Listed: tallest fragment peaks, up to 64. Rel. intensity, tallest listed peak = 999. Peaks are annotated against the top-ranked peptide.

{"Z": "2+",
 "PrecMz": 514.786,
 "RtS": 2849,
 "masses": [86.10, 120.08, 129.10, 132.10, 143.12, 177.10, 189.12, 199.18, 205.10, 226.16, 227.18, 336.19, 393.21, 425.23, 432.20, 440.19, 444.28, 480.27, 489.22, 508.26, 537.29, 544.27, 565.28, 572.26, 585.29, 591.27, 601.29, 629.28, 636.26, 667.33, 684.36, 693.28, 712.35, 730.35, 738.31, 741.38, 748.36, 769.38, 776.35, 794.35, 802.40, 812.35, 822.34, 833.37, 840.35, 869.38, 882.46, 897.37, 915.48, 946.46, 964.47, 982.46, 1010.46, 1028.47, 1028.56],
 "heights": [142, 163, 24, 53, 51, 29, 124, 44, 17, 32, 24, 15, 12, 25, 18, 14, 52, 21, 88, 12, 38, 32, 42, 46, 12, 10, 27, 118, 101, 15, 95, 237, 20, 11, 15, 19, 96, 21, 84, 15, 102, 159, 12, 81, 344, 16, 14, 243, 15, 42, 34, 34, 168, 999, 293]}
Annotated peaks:
- y1 +L, 132.10
- y4 +PKS, 444.28
- y7 +NED, 802.40
- y8 +L, 915.48
- b2 +LL, 227.18
- b5 +NED, 585.29
- a2, 199.18
- precursor, 1028.56
- L/I immonium, 86.10
Interpretation: LLNEDPKSL
ID confidence: 0.90
Competing matches: none close
PTMs: none; Chemical formula: C45H77N11O16; Monoisotopic mass: 1027.5550 Da; Matched intensity: 16%; Backbone bonds with an ion: 4 of 8; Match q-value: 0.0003; Source protein: HEAT repeat-containing protein 1 (HEATR1, Q9H583); Species: Homo sapiens; Order not shown by the fragments: N3-D5, P6-S8

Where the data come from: Species: Homo sapiens. Recorded for this sample: run type: fraction series; strain: SK-N-MC expressing HLA-A*02:01; material: cells; health: Ewing sarcoma; treatment: untreated; extract: HLA class I peptides (bb7.2 immunoprecipitation); fraction: 6. No protease step here; the peptides were measured undigested. Source instrument: Orbitrap Fusion.